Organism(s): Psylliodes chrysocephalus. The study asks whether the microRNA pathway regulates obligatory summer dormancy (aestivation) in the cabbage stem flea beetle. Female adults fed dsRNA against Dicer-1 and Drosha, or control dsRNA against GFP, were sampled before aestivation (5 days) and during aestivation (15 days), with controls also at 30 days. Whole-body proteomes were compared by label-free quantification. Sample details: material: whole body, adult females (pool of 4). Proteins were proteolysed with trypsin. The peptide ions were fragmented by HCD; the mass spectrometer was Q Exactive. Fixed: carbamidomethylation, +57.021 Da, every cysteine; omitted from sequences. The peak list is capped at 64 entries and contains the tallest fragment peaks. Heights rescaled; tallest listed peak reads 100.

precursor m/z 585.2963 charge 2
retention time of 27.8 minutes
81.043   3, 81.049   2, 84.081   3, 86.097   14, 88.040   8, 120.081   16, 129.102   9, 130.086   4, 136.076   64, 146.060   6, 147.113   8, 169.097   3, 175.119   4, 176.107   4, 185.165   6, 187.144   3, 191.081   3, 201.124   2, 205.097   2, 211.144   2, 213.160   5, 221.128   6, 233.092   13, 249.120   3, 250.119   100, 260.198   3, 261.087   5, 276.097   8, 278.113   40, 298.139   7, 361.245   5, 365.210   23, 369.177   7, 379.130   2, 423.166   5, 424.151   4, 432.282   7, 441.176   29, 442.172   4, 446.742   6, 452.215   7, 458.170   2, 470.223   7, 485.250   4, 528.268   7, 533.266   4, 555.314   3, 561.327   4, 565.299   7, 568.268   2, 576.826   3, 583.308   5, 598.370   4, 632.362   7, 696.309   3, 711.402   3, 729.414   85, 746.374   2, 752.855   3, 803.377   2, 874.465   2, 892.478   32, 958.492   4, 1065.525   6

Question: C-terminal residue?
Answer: Lysine, K.

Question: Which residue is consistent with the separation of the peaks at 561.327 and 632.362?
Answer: gap=71.035; residue=alanine (A); residue mass=71.037

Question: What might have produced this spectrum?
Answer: NYYPAEATLK
Probability correct: 99%

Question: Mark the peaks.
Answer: 147.113 -> y1 | 260.198 -> y2 | 361.245 -> y3 | 432.282 -> y4 | 561.327 -> y5 | 632.362 -> y6 | 729.414 -> y7 | 365.210 -> y7 2+ | 892.478 -> y8 | 446.742 -> y8 2+ | 278.113 -> b2 | 441.176 -> b3 | 129.102 -> y1-H2O | 130.086 -> y1-NH3 | 711.402 -> y7-H2O | 874.465 -> y8-H2O | 261.087 -> b2-NH3 | 423.166 -> b3-H2O | 424.151 -> b3-NH3 | 250.119 -> a2 | 169.097 -> internal PA | 298.139 -> internal PAE | 369.177 -> internal PAEA | 470.223 -> internal PAEAT | 583.308 -> internal PAEATL | 84.081 -> Imm-K-NH3 | 86.097 -> Imm-L/I | 136.076 -> Imm-Y

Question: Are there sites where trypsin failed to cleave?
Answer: Zero missed sites.

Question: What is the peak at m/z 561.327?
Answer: m/z 561.327 corresponds to y5, i.e. the last 5 residues (EATLK), charge 1+.